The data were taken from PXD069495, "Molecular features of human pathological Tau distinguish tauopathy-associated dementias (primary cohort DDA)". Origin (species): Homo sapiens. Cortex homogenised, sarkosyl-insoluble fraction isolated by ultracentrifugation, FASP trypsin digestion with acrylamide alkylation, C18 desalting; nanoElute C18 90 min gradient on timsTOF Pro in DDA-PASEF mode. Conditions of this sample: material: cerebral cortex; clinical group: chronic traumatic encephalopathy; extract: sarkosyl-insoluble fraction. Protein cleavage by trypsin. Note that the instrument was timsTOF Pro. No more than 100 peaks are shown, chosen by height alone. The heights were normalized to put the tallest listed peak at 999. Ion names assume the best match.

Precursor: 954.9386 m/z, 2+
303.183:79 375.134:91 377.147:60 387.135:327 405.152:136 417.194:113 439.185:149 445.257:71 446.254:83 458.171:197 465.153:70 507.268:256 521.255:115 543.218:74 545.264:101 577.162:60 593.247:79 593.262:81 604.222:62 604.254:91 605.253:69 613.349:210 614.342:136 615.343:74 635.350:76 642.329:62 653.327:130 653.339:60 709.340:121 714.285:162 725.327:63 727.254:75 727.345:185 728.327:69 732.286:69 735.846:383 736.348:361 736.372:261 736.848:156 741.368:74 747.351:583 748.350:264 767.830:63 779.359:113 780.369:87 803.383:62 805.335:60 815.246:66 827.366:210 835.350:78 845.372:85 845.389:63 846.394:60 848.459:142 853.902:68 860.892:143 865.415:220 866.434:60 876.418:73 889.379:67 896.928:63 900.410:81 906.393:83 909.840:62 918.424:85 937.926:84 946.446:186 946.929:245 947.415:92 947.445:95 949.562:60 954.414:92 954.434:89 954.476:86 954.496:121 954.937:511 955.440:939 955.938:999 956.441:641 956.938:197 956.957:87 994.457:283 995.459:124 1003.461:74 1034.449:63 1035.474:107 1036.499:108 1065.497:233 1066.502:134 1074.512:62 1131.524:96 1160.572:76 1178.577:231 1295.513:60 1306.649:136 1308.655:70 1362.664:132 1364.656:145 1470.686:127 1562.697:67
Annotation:
  955.938 prec 2+ 13C2
  955.440 prec 2+ 13C
  956.441 prec 2+ 13C3
  747.351 y6
  954.937 prec 2+
  735.846 y15 2+
  736.348 y15 2+ 13C
  748.350 y6 13C
  946.446 y8
  727.345 y15-NH3 2+
  736.848 y15 2+ 13C2
  439.185 b4
  860.892 y17 2+
  1470.686 y15
  521.255 y4
  779.359 y16 2+
  1131.524 y11
  947.445 y8 13C
  906.393 b10
  593.262 b6
  835.350 b9
  1003.461 y9
  889.379 b10-NH3
  1034.449 b12
  1074.512 y10
Proposed peptide: TSYSPGGQGAGAQPEMWGK - 99%
PTMs: none; Chemical formula: C82H121N23O28S; Error: +8.1 ppm; Share of listed intensity explained: 44%; Bond coverage: 11 of 18; Protein's organism: Homo sapiens
Likely also present: EQM(ox)AQQLAEETQGFQR (2+), giving y4 507.268, y6 736.372, b7 845.389, y7 865.415, y8 994.457, y9 1065.497, y10 1178.577, y11 1306.649